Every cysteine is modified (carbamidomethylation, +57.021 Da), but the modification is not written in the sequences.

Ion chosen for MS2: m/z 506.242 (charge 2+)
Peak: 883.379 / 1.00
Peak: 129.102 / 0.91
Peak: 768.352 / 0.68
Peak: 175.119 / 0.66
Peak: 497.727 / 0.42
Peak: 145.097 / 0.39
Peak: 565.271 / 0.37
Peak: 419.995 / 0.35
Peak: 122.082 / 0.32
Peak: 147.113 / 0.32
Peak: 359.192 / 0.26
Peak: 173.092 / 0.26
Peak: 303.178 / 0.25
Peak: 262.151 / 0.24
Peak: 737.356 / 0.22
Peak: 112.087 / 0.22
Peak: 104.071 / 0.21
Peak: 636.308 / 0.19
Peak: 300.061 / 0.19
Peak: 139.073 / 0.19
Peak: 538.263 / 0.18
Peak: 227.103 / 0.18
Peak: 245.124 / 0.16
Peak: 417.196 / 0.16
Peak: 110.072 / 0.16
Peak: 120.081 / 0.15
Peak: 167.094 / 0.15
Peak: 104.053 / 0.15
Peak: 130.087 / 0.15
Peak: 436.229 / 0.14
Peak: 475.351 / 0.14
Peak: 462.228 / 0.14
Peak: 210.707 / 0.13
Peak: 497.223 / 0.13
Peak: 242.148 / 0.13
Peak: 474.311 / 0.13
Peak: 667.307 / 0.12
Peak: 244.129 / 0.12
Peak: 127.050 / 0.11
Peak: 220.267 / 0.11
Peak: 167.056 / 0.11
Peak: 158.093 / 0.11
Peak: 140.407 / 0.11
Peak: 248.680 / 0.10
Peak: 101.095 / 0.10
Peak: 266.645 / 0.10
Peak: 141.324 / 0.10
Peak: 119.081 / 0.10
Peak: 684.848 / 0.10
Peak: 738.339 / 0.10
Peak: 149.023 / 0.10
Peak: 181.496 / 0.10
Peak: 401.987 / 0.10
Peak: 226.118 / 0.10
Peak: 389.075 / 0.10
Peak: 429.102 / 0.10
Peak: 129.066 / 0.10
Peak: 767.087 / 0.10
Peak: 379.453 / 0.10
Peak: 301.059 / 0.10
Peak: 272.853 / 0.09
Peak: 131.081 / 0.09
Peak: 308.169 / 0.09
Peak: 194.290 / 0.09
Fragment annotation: 175.119 is y1+ +R | 538.263 is y4+ +ESF | 667.307 is y5+ +E | 768.352 is y6+ +T | 883.379 is y7+ +D | 244.129 is b2+ +KD | 158.093 is y1-NH3+ | 226.118 is b2-H2O+ | 227.103 is b2-NH3+ | 497.727 is precursor-NH3++ | 112.087 is imm R-NH3 | 120.081 is imm F
Possible peptides:
* KDTEESFR (confidence 0.99)
Molecular formula: C42H66N12O17 | Calculated mass: 1010.4669 Da | Explained intensity: 31% | From protein: DUF7906 domain-containing protein (AXG93_745s1040, A0A176VSH4) | Residues: 321-328

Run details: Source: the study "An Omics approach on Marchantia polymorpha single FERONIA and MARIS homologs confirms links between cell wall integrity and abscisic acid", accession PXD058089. Sample from Marchantia polymorpha. Conditions of this sample: run type: fraction series; material: thallus with rhizoids; pooled conditions: Tak-1, Tak-2, Mpfer-1, Mpmri-1; extract: strong cation exchange fractionation; fraction: SCX fraction 6. The protease here was trypsin. Instrument: Q Exactive Plus, HCD.